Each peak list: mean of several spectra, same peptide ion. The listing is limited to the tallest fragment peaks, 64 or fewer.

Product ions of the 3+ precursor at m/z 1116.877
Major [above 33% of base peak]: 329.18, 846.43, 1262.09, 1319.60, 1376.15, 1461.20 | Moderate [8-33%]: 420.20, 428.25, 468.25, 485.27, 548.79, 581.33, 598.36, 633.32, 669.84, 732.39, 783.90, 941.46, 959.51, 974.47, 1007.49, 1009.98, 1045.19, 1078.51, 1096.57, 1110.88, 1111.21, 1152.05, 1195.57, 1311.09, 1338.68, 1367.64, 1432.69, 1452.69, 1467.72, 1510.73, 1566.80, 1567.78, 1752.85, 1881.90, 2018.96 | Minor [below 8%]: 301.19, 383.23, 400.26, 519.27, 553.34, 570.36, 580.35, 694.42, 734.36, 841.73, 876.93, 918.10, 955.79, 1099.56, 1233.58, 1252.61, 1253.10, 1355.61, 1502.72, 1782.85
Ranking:
1. TNLVGLLDGYFHHEADVEGGQHLNVNVMNR - 99%
PTMs: none; Chemical formula: C145H222N44O46S; Explained intensity: 88%; Bonds covered: 22 of 29; Species: Escherichia coli
Matched peaks:
* 301.19 = a(3)+
* 329.18 = b(3)+
* 400.26 = a(4)+
* 420.20 = y(3)+
* 428.25 = b(4)+
* 468.25 = b(5)-NH3+
* 485.27 = b(5)+
* 519.27 = y(4)+
* 548.79 = y(9)++
* 570.36 = a(6)+
* 580.35 = b(6)-H2O+
* 581.33 = b(6)-NH3+
* 598.36 = b(6)+
* 633.32 = y(5)+
* 669.84 = y(12)++
* 694.42 = b(7)-NH3+
* 732.39 = y(6)+
* 783.90 = y(14)++
* 846.43 = y(7)+
* 876.93 = y(16)++
* 941.46 = b(17)++
* 959.51 = y(8)+
* 1007.49 = y(27)+++
* 1009.98 = y(18)++
* 1045.19 = y(28)+++
* 1078.51 = y(19)++
* 1096.57 = y(9)+
* 1110.88 = parent-H2O+++
* 1111.21 = parent-NH3+++
* 1152.05 = y(20)++
* 1195.57 = b(22)++
* 1233.58 = y(21)++
* 1262.09 = y(22)++
* 1311.09 = y(23)-NH3++
* 1319.60 = y(23)++
* 1338.68 = y(12)+
* 1367.64 = y(24)-NH3++
* 1376.15 = y(24)++
* 1432.69 = y(25)++
* 1452.69 = y(26)-NH3++
* 1461.20 = y(26)++
* 1510.73 = y(27)++
* 1566.80 = y(14)+
* 1567.78 = y(14)+ iso1
* 1752.85 = y(16)+
* 1782.85 = b(16)+
* 2018.96 = y(18)+

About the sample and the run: The material is from Escherichia coli. The method of fragmentation was HCD.